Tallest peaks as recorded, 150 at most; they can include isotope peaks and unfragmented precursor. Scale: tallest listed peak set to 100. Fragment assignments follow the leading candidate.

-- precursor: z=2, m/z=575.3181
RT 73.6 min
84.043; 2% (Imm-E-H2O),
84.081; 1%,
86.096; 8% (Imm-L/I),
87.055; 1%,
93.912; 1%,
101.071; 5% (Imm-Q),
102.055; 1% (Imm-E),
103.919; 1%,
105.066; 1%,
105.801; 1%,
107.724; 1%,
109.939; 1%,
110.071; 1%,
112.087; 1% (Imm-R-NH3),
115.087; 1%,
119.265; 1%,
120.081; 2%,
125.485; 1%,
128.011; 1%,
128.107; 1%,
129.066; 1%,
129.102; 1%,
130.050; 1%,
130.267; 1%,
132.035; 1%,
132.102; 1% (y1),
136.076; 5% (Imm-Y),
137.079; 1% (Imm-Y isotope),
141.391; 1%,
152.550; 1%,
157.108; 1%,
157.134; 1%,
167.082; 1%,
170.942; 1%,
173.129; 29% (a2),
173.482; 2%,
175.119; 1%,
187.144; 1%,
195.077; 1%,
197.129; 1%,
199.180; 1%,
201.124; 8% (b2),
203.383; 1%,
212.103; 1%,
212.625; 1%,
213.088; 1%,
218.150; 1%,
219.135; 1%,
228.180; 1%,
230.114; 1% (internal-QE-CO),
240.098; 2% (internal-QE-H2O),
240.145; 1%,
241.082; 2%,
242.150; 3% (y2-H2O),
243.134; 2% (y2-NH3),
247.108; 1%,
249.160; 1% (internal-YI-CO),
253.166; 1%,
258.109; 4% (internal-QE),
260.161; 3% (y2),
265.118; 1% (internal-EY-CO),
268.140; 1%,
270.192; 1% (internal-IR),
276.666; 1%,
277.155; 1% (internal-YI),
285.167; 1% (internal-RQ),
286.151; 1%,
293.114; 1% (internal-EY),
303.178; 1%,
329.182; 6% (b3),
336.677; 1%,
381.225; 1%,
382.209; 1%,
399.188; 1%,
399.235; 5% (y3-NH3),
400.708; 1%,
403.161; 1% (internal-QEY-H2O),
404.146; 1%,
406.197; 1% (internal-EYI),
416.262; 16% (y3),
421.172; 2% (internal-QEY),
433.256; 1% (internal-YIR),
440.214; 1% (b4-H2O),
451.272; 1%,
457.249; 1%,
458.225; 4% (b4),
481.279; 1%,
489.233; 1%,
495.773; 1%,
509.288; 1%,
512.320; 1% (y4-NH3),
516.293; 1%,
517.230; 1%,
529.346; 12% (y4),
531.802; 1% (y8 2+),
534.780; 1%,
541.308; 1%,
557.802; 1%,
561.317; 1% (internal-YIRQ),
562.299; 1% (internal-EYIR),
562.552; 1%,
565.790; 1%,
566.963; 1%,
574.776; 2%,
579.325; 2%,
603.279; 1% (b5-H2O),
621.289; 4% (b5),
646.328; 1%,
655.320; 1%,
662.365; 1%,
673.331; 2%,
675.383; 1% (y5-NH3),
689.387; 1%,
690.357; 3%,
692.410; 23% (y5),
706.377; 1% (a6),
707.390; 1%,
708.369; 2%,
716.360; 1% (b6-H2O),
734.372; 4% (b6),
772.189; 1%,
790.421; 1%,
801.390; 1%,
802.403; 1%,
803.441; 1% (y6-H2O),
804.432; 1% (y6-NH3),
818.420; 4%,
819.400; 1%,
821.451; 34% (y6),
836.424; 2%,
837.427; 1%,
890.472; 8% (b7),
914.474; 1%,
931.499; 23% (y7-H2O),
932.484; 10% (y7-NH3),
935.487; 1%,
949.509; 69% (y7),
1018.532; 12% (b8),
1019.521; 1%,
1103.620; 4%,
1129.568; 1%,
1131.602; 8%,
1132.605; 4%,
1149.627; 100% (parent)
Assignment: SIQEYIRQL
Confidence in the match: very strong, 99%
Modified residues: none | Formula: C51H84N14O16 | Theoretical neutral mass: 1148.6190 Da | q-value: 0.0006 | Protein: Lysosomal-associated transmembrane protein 4B (LAPTM4B, Q86VI4) | Residues: 219-227 | Taxon: Homo sapiens

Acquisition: Material from Homo sapiens was analysed. Protease digestion: not performed. The spectra were recorded on Orbitrap Fusion.